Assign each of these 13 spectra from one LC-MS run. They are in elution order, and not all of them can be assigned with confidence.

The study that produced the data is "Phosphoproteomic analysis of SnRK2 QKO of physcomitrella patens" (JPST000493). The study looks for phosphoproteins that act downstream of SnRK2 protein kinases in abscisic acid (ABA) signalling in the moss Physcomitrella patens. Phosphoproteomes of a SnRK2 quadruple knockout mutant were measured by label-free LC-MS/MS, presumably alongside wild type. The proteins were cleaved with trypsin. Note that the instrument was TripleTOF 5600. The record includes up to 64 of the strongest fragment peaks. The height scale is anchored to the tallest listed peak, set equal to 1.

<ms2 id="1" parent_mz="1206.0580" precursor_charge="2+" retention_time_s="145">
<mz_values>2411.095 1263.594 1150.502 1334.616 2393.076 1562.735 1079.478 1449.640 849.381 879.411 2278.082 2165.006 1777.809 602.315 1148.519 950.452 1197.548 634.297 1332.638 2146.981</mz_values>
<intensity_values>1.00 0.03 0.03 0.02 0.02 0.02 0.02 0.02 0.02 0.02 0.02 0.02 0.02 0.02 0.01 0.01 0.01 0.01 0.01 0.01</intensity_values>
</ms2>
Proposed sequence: no confident match

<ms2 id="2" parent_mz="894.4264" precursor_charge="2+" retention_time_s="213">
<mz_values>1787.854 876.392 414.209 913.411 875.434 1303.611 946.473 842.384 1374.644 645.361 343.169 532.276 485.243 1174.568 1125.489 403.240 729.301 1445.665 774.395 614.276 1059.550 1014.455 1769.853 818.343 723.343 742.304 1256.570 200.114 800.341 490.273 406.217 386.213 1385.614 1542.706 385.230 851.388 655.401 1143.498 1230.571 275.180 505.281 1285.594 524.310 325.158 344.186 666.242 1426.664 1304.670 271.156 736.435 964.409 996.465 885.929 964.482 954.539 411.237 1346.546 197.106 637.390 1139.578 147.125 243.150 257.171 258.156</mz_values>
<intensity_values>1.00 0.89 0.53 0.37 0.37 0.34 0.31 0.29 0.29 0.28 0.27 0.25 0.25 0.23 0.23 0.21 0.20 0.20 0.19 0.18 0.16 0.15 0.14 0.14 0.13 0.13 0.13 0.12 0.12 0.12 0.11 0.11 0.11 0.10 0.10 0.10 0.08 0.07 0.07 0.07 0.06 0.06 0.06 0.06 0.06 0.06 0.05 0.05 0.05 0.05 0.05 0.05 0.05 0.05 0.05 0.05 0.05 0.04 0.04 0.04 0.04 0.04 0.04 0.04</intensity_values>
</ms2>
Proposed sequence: LY[Phospho]RTDLALILC[Carbamidomethyl]AGDN
Reliability: 90%
Mods: phosphorylation on Y2 and carbamidomethylation on C11 | Monoisotopic mass: 1786.8325 Da | Cleavages seen: 5 of 14 | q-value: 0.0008
Peak identities: y8 = 875.434, y9 = 946.473, y10 = 1059.550, y11 = 1174.568, b4 = 614.276, b5 = 729.301, b6 = 842.384, b7 = 913.411, b9 = 1139.578, parent = 1787.854

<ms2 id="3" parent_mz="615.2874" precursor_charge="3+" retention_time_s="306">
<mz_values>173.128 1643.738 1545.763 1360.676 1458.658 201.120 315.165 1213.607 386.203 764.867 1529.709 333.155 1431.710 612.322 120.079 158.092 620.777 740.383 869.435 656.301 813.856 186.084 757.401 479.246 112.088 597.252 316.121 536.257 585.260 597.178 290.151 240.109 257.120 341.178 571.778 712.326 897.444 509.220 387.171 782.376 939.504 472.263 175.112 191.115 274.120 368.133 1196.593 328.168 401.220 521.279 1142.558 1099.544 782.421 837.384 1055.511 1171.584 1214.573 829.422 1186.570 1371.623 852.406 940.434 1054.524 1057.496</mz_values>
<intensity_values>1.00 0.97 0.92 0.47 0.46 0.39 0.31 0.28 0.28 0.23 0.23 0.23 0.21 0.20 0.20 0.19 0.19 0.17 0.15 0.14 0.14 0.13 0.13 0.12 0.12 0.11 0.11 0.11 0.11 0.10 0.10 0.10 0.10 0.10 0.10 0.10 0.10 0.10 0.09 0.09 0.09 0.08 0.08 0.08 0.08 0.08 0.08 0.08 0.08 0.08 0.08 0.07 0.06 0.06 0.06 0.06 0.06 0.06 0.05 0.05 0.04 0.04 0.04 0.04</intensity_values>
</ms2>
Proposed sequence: SINAFAANAEQS[Phospho]ATGRR
Reliability: 80%
Runners-up: SINAFAANAEQSAT[Phospho]GRR, probability 15%
The peaks do not settle the modification site.
Peak identities for the first candidate: y10(2+) = 585.260, y11(2+) = 620.777, y12(2+) = 656.301, y13 = 1458.658, y14 = 1529.709, y15 = 1643.738, b2 = 201.120, b3 = 315.165, b4 = 386.203, y1-17 = 158.092, y4-17 = 472.263, y7-98 = 757.401, y7-18 = 837.384, y9-98(2+) = 479.246, y11-98 = 1142.558, y11-98(2+) = 571.778, y12-98 = 1213.607, y13-98 = 1360.676, y14-98 = 1431.710, y15-98 = 1545.763, y15-17(2+) = 813.856, b11-18 = 1099.544, b12-98 = 1186.570, a2 = 173.128, internal-AFA = 290.151, internal-NAF = 333.155, imm R-17 = 112.088, imm F = 120.079

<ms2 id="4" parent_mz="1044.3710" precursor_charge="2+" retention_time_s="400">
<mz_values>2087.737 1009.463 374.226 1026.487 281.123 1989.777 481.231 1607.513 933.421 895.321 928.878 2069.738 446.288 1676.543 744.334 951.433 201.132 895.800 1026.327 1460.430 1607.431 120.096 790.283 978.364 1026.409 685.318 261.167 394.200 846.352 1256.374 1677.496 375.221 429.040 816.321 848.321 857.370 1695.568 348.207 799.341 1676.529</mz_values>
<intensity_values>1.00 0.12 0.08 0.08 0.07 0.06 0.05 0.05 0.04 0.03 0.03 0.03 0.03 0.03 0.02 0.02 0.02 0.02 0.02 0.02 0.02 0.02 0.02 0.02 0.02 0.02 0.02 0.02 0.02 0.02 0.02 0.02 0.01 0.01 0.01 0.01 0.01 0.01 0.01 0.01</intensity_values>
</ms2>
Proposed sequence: EEKEES[Phospho]DDDDMGFSLFD
Reliability: 90%
Mods: phosphorylation on S6 | Monoisotopic mass: 2086.7238 Da | Cleavages seen: 4 of 16 | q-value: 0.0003
Peak identities: y3 = 394.200, y4 = 481.231, y6 = 685.318, b12 = 1460.430, b13 = 1607.513, b14-18 = 1676.529, b14-17 = 1677.496, b15-18(2+) = 895.321, b15-17(2+) = 895.800, b16-98(2+) = 928.878, parent = 2087.737

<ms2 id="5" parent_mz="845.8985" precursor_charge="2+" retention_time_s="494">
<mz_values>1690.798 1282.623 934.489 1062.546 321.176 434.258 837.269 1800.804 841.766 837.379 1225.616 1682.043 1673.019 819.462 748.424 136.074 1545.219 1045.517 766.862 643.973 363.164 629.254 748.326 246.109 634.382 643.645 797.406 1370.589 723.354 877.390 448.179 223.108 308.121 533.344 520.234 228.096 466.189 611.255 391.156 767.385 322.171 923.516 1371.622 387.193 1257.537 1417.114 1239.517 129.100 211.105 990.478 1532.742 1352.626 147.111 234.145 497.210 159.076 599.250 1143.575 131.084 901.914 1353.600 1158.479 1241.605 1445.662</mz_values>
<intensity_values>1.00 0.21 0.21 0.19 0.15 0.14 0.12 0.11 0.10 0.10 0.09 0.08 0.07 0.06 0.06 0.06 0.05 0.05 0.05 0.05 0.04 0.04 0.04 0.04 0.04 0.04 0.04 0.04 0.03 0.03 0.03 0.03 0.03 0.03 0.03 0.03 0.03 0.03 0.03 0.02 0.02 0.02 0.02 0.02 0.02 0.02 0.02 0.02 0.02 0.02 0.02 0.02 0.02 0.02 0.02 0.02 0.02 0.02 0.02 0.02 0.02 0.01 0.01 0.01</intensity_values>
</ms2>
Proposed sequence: SASYGYQDANTVISSK
Reliability: 99%
Mods: none | Monoisotopic mass: 1689.7846 Da | Cleavages seen: 14 of 15 | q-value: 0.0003
Peak identities: y1 = 147.111, y2 = 234.145, y3 = 321.176, y4 = 434.258, y6 = 634.382, y7 = 748.424, y8 = 819.462, y9 = 934.489, y10 = 1062.546, y11 = 1225.616, y12 = 1282.623, y13 = 1445.662, y13(2+) = 723.354, y14 = 1532.742, y14(2+) = 766.862, b2 = 159.076, b3 = 246.109, b5 = 466.189, b6 = 629.254, b11 = 1158.479, b12 = 1257.537, y10-17 = 1045.517, b3-18 = 228.096, b4-18 = 391.156, b5-18 = 448.179, b6-18 = 611.255, b12-18 = 1239.517, b13-18 = 1352.626, b13-17 = 1353.600, a2 = 131.084, parent-17(2+) = 837.379, parent = 1690.798, imm Y = 136.074

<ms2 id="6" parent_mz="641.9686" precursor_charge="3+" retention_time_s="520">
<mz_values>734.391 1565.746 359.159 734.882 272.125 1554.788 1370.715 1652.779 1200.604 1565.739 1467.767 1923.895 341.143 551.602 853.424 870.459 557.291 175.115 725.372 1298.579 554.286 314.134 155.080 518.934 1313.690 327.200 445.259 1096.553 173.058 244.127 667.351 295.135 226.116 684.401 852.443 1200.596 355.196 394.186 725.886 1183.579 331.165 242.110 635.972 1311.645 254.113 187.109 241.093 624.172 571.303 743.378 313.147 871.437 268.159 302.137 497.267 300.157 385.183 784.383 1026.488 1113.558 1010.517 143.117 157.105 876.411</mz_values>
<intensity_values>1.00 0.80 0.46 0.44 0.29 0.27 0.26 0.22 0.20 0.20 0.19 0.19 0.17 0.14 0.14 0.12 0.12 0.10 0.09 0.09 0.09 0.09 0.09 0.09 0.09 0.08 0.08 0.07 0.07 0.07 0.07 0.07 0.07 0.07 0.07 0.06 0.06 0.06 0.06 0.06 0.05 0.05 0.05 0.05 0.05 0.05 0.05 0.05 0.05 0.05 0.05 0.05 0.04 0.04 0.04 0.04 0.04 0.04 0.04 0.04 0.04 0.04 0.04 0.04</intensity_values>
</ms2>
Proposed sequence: GDVSPGLSSGVGELGS[Phospho]NRR
Reliability: 70%
Runners-up: GDVSPGLSS[Phospho]GVGELGSNRR, probability 25%
The peaks do not settle the modification site.
Peak identities for the first candidate: y3 = 445.259, y12 = 1298.579, y15 = 1565.746, y16 = 1652.779, y16(3+) = 551.602, y17(2+) = 876.411, b2 = 173.058, b3 = 272.125, b4 = 359.159, y5-98 = 571.303, y6-98 = 684.401, y8-98 = 870.459, y11-98 = 1113.558, y11-98(2+) = 557.291, y12-98 = 1200.604, y13-98 = 1313.690, y14-98 = 1370.715, y15-98 = 1467.767, y15-98(2+) = 734.391, y16-98 = 1554.788, b3-18 = 254.113, b4-18 = 341.143, a3 = 244.127, parent-18(3+) = 635.972, parent = 1923.895, internal-PG = 155.080, internal-VS = 187.109, internal-GEL = 300.157, internal-DVS = 302.137, internal-SPGL = 355.196

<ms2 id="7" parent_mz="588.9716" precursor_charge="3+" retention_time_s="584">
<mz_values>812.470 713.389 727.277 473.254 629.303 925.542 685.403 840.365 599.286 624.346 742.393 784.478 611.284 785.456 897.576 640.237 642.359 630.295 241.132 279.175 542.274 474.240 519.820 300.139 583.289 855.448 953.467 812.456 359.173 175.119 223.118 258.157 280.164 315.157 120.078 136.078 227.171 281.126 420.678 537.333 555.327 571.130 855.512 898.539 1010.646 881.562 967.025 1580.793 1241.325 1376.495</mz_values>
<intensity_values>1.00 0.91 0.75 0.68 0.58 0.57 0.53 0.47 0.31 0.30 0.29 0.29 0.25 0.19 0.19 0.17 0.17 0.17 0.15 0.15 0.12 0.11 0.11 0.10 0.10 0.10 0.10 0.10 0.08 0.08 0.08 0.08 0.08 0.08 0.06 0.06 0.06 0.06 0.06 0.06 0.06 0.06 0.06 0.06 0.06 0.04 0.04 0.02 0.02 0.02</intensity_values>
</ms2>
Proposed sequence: TRPVTSAVLLSS[Phospho]PNSR
Reliability: 98%
Mods: phosphorylation on S12 | Monoisotopic mass: 1763.8931 Da | Cleavages seen: 10 of 15 | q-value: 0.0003
Peak identities: y1 = 175.119, y4 = 473.254, y5 = 640.237, y6 = 727.277, y7 = 840.365, y7(2+) = 420.678, b2 = 258.157, b5 = 555.327, b6 = 642.359, b7 = 713.389, b8 = 812.456, b9 = 925.542, b10(2+) = 519.820, y3-17 = 359.173, y5-98 = 542.274, y6-98 = 629.303, y6-98(2+) = 315.157, y7-98 = 742.393, b2-17 = 241.132, b6-18 = 624.346, a7 = 685.403, parent-17(3+) = 583.289

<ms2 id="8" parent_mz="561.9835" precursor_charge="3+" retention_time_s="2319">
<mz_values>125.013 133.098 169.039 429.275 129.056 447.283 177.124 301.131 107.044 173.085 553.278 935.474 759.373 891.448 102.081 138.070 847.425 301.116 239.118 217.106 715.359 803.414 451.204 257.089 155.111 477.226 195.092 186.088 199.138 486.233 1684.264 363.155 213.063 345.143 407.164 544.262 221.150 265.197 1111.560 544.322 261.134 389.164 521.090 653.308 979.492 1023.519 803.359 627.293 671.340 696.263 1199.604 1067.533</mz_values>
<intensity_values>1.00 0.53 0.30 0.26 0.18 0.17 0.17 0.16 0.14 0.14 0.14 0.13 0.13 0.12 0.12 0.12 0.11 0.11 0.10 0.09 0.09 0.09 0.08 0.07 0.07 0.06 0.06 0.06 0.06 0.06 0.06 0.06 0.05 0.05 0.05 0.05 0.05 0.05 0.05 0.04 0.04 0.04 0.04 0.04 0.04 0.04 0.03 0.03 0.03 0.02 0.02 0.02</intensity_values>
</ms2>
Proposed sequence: unknown

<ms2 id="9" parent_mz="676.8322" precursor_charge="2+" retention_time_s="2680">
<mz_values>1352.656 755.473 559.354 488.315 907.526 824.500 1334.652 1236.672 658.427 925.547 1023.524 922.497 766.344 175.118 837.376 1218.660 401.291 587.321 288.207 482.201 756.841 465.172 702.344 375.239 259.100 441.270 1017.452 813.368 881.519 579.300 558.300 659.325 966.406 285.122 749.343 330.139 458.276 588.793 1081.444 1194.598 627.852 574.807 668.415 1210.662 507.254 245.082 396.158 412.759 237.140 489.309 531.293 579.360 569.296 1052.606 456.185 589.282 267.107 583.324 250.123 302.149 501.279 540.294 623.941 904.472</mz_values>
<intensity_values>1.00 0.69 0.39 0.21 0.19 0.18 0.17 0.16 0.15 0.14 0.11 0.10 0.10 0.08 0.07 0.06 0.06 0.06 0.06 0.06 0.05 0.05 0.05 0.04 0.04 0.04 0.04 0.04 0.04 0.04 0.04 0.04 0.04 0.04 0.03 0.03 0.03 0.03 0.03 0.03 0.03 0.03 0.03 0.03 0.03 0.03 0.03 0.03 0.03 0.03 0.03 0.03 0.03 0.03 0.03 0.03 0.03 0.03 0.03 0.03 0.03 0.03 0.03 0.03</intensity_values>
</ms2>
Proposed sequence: ASGNTS[Phospho]PVASLLR
Reliability: 99%
Mods: phosphorylation on S6 | Monoisotopic mass: 1351.6497 Da | Cleavages seen: 10 of 12
Peak identities: y1 = 175.118, y2 = 288.207, y3 = 401.291, y4 = 488.315, y5 = 559.354, y6 = 658.427, y7 = 755.473, y9 = 1023.524, y10(2+) = 569.296, y11 = 1194.598, b4 = 330.139, y8-98 = 824.500, y8-18 = 904.472, y8-98(2+) = 412.759, y9-98 = 925.547, y11-18(2+) = 588.793, y11-17(2+) = 589.282, a4 = 302.149, parent-98(2+) = 627.852, parent = 1352.656, internal-TS[Phospho]PV = 465.172

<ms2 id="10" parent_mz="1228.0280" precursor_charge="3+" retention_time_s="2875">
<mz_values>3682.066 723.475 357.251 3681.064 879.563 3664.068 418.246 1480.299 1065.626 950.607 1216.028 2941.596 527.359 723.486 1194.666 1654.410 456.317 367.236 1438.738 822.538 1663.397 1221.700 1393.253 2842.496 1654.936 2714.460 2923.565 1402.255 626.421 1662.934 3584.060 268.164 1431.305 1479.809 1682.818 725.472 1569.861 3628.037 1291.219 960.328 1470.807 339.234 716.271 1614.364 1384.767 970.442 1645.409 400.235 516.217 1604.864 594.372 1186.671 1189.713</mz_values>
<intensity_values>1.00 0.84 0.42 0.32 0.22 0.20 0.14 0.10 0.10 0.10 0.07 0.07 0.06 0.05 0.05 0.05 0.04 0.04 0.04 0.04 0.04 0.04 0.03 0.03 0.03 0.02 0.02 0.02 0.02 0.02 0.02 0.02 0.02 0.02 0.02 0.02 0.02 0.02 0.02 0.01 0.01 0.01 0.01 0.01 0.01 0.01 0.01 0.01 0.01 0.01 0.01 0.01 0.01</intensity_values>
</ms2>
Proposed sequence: unidentified

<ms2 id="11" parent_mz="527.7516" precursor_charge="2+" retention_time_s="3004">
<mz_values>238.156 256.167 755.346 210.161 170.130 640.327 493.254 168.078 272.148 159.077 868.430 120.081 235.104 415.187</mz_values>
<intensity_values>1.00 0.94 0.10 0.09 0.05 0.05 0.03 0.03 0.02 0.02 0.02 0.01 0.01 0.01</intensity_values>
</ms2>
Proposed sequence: DAIDFGFNR
Reliability: 90%
Mods: none | Monoisotopic mass: 1053.4880 Da | Cleavages seen: 4 of 8 | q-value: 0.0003
Peak identities: y4 = 493.254, y5 = 640.327, y6 = 755.346, y7 = 868.430, b4 = 415.187, a2 = 159.077, imm F = 120.081

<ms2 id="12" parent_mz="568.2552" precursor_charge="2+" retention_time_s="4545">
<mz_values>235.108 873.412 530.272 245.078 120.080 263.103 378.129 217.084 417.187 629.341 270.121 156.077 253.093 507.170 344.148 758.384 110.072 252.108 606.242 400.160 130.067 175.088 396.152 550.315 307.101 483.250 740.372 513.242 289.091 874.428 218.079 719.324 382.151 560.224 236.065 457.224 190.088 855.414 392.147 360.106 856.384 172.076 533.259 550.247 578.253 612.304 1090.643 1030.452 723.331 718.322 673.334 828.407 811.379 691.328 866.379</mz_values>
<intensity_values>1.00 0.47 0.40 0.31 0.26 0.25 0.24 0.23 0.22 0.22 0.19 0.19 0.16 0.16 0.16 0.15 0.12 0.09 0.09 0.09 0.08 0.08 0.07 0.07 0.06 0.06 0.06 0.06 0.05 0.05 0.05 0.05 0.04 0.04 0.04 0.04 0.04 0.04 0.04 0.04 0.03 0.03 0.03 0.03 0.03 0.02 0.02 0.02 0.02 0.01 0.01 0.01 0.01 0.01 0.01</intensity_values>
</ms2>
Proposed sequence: unidentified

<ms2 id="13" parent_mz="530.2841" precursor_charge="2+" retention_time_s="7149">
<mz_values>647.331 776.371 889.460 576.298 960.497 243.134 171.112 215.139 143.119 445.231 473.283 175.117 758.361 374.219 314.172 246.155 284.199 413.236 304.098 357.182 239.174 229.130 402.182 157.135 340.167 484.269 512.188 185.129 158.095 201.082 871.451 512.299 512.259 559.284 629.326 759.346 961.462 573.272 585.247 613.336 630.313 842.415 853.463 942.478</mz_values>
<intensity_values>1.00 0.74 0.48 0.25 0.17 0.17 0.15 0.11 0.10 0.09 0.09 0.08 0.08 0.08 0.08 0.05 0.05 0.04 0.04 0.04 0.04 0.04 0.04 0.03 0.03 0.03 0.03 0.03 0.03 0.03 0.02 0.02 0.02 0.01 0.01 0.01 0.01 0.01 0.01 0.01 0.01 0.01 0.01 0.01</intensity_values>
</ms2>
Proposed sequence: VALM[Oxidation]SPAGAAR
Reliability: 98%
Mods: oxidation on M4 | Monoisotopic mass: 1058.5543 Da | Cleavages seen: 7 of 10 | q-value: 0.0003
Peak identities: y1 = 175.117, y2 = 246.155, y4 = 374.219, y7 = 629.326, y8 = 776.371, y9 = 889.460, y9(2+) = 445.231, y10 = 960.497, b2 = 171.112, b3 = 284.199, y1-17 = 158.095, y2-17 = 229.130, y4-17 = 357.182, y8-18 = 758.361, y8-17 = 759.346, y9-18 = 871.451, y10-18 = 942.478, a2 = 143.119, internal-AL-28 = 157.135, internal-AL = 185.129